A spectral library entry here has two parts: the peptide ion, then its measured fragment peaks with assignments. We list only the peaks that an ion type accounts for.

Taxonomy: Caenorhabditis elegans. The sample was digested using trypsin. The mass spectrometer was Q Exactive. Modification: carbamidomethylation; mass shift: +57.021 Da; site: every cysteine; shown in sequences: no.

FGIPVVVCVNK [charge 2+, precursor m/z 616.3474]
-----
86.10	100 imm L/I,
120.08	18 imm F,
129.10	10 y1-H2O,
169.13	34 int PV-CO,
197.13	26 int PV,
205.10	19 b2,
261.16	6 y2,
296.20	13 int PVV,
318.18	4 b3,
359.17	4 int VVC,
367.23	3 int GIPV,
395.26	4 int PVVV,
457.76	42 y8²⁺,
520.26	10 y4,
555.30	5 int PVVVC,
619.32	15 y5,
654.37	3 int PVVVCV,
718.39	37 y6,
817.46	10 y7,
914.51	37 y8
-----
Est. probability: 99%

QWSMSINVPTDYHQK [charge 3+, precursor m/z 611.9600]
-----
129.10	10 y1-H2O,
159.09	13 imm W,
201.12	10 int SI,
287.15	8 a2,
315.17	8 int SIN,
385.15	10 b3-NH3,
412.23	11 y3,
444.71	35 y7²⁺,
575.30	14 y4,
602.24	10 b5-H2O,
614.26	17 int PTDYH,
620.25	8 b5,
690.32	10 y5,
715.32	7 b6-H2O,
742.31	12 int PTDYHQ,
791.37	18 y6,
829.36	30 b7-H2O,
847.37	8 b7,
870.41	8 y7-H2O,
888.42	100 y7
-----
Est. probability: 99%